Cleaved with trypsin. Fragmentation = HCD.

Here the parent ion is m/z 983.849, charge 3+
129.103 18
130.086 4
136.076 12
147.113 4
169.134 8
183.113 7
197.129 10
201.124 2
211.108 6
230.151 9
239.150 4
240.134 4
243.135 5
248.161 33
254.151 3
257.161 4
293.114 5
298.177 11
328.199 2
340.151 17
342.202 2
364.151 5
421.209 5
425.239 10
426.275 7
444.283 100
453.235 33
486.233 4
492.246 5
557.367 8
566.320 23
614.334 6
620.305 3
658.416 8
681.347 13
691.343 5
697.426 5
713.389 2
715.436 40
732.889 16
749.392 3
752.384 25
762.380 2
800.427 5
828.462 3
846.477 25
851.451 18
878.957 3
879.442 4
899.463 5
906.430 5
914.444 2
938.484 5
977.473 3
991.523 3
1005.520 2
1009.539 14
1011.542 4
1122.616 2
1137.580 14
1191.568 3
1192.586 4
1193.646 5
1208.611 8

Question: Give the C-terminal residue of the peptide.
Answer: Lysine [K].

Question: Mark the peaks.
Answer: 147.113 [y1+]; 248.161 [y2+]; 444.283 [y4+]; 557.367 [y5+]; 658.416 [y6+]; 715.436 [y7+]; 846.477 [y8+]; 1009.539 [y9+]; 1122.616 [y10+]; 211.108 [b2+]; 340.151 [b3+]; 453.235 [b4+]; 566.320 [b5+]; 681.347 [b6+]; 752.384 [b7+]; 851.451 [b8+]; 938.484 [b9+]; 1137.580 [b11+]; 1208.611 [b12+]; 732.889 [b14++]; 129.103 [y1-H2O+]; 130.086 [y1-NH3+]; 230.151 [y2-H2O+]; 426.275 [y4-H2O+]; 697.426 [y7-H2O+]; 828.462 [y8-H2O+]; 991.523 [y9-H2O+]; 183.113 [a2+]; 425.239 [a4+]; 169.134 [int(PV-CO)]; 197.129 [int(PV)]; 201.124 [int(VT)]; 243.135 [int(EL)]; 257.161 [int(QK)]; 293.114 [int(YE)]; 298.177 [int(PVT)]; 328.199 [int(AQK)]; 342.202 [int(VEL)]; 364.151 [int(YEA)]; 421.209 [int(KYE)]; 492.246 [int(KYEA)]; 136.076 [immonium Y]

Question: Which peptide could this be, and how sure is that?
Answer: [Gln->pyro-Glu]-QVELLDAVSQAAQKYEALYMGTLPVTK (99%)

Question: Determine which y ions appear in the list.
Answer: y1, y2, y4, y5, y6, y7, y8, y9 and y10.

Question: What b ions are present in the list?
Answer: b2, b3, b4, b5, b6, b7, b8, b9, b11, b12 and b14.

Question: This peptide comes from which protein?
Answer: Amyloid-beta A4 precursor protein-binding family B member 3 (APBB3, O95704), residues 277 to 303.

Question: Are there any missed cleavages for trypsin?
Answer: 1, located after K14.